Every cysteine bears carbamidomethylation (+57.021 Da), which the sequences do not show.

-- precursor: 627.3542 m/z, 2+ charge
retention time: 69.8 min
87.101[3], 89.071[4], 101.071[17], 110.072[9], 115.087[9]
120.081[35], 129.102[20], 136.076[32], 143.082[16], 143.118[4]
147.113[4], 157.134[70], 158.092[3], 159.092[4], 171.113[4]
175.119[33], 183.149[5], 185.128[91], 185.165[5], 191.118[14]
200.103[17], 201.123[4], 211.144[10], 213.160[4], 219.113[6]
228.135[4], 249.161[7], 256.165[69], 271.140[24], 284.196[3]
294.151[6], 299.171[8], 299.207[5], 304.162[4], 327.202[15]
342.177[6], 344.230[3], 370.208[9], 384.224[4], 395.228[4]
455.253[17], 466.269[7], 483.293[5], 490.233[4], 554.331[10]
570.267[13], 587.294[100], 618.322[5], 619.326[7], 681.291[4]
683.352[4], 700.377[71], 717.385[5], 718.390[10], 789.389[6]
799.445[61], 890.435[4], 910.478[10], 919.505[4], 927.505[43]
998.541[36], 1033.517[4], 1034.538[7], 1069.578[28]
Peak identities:
175.119,y1
304.162,y2
587.294,y4
700.377,y5
799.445,y6
927.505,y7
998.541,y8
1069.578,y9
185.128,b2
256.165,b3
327.202,b4
554.331,b6
158.092,y1-NH3
570.267,y4-NH3
683.352,y5-NH3
342.177,y5-NH3 2+
910.478,y7-NH3
157.134,a2
299.207,a4
115.087,internal AA-CO
143.082,internal AA
183.149,internal LP-CO
185.165,internal VL-CO
200.103,internal AQ
211.144,internal LP
213.160,internal VL
228.135,internal QV
271.140,internal AAQ
299.171,internal AQV
370.208,internal AAQV
384.224,internal LAAQ
101.071,immonium Q
159.092,immonium W
Hits:
  ALAAQVLPWER (99%)
Formula: C58H92N16O15
Monoisotopic mass: 1252.6928 Da
Precursor error: +0.8 ppm
Matched intensity: 76%
Cleavages seen: 8 of 10
From protein: 6-phosphogluconolactonase (pgl, Q1DDR0)
Position in protein: 52-62
Protein's organism: Myxococcus xanthus

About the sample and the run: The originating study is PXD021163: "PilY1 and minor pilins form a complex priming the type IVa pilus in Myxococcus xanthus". Organism: Myxococcus xanthus DK 1622. Cells lysed in 2% SLS at 95 °C, reduced (TCEP), alkylated (iodoacetamide), acetone precipitated, trypsin digested, C18 desalted; nanoLC C18 120 min gradient on Q Exactive Plus, data-dependent MS/MS, label-free quantification (iBAQ). Conditions of this sample: strain: DK1622 derivative. The protein sample was treated with trypsin for digestion.